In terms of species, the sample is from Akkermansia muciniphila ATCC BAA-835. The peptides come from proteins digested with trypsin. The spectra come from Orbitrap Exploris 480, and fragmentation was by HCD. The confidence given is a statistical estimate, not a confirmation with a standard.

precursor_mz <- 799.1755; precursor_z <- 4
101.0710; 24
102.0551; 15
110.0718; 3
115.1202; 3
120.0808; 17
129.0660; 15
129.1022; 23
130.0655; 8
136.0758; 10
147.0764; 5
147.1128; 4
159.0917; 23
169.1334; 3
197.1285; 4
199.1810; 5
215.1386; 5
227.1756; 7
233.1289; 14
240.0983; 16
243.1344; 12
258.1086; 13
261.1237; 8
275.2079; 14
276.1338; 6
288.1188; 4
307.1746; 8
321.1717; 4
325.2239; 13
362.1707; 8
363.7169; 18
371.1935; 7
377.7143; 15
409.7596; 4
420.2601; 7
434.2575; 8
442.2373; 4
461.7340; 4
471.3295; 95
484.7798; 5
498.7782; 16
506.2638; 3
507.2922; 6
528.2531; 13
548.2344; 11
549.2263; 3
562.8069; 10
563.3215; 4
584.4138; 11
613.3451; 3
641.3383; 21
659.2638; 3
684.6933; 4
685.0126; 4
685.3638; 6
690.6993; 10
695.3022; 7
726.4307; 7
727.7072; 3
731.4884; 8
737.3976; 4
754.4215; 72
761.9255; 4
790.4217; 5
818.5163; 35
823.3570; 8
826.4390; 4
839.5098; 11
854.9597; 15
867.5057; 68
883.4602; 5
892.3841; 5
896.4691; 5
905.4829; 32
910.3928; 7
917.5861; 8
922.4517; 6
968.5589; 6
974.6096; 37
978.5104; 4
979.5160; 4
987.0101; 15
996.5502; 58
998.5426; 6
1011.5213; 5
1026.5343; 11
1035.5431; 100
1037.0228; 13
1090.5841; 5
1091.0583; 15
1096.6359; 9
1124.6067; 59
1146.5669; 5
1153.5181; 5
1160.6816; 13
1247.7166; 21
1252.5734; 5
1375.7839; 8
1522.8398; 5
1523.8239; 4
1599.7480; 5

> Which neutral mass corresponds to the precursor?
3192.673 Da. Working: subtract the proton mass 1.00728 from the m/z, then multiply by 4.

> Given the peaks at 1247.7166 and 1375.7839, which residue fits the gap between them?
For a gap of 128.0673, the match is glutamine (Q), with residue mass 128.0586.

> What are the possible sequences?
AGENRILIEQPYTGEFQSWGVSFIPVKK [confident, 99%]

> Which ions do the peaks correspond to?
1035.5431 [y18++], 471.3295 [y4+], 754.4215 [b7+], 867.5057 [b8+], 1124.6067 [b10+], 996.5502 [b9+], 974.6096 [y9+], 818.5163 [y7+], 905.4829 [y16++], 101.0710 [a2+], 129.1022 [y1-H2O+], 159.0917 [Imm-W], 641.3383 [b6+], 1247.7166 [y11+], 120.0808 [Imm-F], 240.0983 [b3-H2O+], 498.7782 [b9++], 987.0101 [y17++], 377.7143 [b7++], 129.0660 [b2+], 1091.0583 [y19-NH3++], 102.0551 [Imm-E], 854.9597 [y15++], 233.1289 [internal-PY-CO], 275.2079 [y2+], 258.1086 [b3+], 528.2531 [b5+], 1160.6816 [y10+], 325.2239 [internal-PVK], 243.1344 [internal-IE], 839.5098 [a8+], 584.4138 [y5+], 548.2344 [internal-PYTGE], 1026.5343 [y18-H2O++], 562.8069 [b10++], 690.6993 [y18+++], 136.0758 [Imm-Y], 434.2575 [b8++], 917.5861 [y8+], 362.1707 [internal-PYT], 261.1237 [internal-PY], 731.4884 [y6+], 1375.7839 [y12+], 726.4307 [a7+], 695.3022 [internal-PYTGEF], 227.1756 [internal-IL], 371.1935 [internal-IEQ], 276.1338 [internal-FQ], 968.5589 [a9+], 199.1810 [internal-IL-CO], 1522.8398 [y13+], 896.4691 [y16-H2O++], 215.1386 [internal-IE-CO], 147.1128 [y1+], 288.1188 [internal-TGE], 321.1717 [b6++], 978.5104 [y17-NH3++], 761.9255 [y13++], 737.3976 [b7-NH3+], 197.1285 [internal-PV], 826.4390 [y14++], 409.7596 [y7++], 613.3451 [a6+], 169.1334 [internal-PV-CO]

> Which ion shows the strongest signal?
The identity of the m/z 1035.5431 peak is y18++: the last 18 residues (PYTGEFQSWGVSFIPVKK), charge 2+.

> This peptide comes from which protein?
beta-N-acetylhexosaminidase (Amuc_1924, B2UNM1), residues 610 to 637.

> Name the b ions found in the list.
b2, b3, b5, b6, b7, b8, b9 and b10.